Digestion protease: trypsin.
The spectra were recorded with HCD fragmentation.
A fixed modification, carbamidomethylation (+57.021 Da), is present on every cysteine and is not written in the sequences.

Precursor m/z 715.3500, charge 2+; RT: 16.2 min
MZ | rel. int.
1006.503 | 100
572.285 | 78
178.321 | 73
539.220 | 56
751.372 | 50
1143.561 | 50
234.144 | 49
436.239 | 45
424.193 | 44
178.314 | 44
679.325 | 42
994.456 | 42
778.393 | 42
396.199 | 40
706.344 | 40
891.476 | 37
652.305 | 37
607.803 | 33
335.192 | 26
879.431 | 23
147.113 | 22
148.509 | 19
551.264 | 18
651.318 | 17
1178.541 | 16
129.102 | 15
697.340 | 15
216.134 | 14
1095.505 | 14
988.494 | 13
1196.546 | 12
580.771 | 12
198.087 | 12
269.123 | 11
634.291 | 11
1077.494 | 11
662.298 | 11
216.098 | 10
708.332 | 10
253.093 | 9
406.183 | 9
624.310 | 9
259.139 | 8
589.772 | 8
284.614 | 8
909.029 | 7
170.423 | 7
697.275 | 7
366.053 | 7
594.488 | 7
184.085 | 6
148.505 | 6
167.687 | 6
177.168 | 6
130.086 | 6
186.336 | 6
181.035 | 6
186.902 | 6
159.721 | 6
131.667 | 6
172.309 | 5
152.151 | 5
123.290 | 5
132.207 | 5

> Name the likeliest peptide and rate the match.
AGSAHDLVQDTTSK
Confidence: very strong, 99%

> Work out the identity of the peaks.
y1-H2O (129.102), y1-NH3 (130.086), y1 (147.113), b3-H2O (198.087), b3 (216.098), y2-H2O (216.134), y2 (234.144), int HD (253.093), b4-H2O (269.123), y3 (335.192), a5 (396.199), b5-H2O (406.183), b5 (424.193), y4 (436.239), b6 (539.220), y5 (551.264), y10++ (572.285), b12-H2O++ (589.772), y11++ (607.803), a7 (624.310), b7-H2O (634.291), y12++ (651.318), b7 (652.305), y6-NH3 (662.298), y6 (679.325), parent-H2O++ (706.344), b8 (751.372), y7 (778.393), b9 (879.431), y8 (891.476), y9-H2O (988.494), b10 (994.456), y9 (1006.503), b11-H2O (1077.494), b11 (1095.505), y10 (1143.561), b12-H2O (1178.541), b12 (1196.546)